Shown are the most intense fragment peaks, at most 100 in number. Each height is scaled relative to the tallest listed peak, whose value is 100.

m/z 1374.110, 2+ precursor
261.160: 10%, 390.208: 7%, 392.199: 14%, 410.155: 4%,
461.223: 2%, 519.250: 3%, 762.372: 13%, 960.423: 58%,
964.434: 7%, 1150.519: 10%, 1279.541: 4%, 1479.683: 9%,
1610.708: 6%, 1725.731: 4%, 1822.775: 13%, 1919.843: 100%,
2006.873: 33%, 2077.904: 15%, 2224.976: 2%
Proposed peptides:
1. LFMMFASPPDMSLEWSDSGVEGASR: 0.99
Modifications: none
Molecular formula: C120H179N29O39S3
Calculated mass: 2746.2077 Da
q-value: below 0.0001
Neutral mass: 2746.205 Da
Order not shown by the fragments: L1-F2, S12-L13, S16-D17, S18-V20, G22-R25
Peak labels: 261.160 -> b2; 390.208 -> y4; 392.199 -> b3; 410.155 -> int. FMM; 519.250 -> y5; 762.372 -> y8; 960.423 -> y18^2+; 964.434 -> y10; 1150.519 -> y11; 1279.541 -> y12; 1479.683 -> y14; 1610.708 -> y15; 1725.731 -> y16; 1822.775 -> y17; 1919.843 -> y18; 2006.873 -> y19; 2077.904 -> y20; 2224.976 -> y21

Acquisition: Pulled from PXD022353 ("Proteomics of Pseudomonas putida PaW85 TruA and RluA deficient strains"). Organism(s): Pseudomonas putida KT2440. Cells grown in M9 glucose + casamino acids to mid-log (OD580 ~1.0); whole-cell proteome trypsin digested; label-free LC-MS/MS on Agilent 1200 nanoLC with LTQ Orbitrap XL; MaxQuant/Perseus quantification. The sample: strain: PaW85 (KT2440 isogenic); material: whole cells; genotype: truA deletion; medium: M9 glucose + casamino acids; time: mid-log phase. Proteins were proteolysed with trypsin. Run on LTQ Orbitrap XL.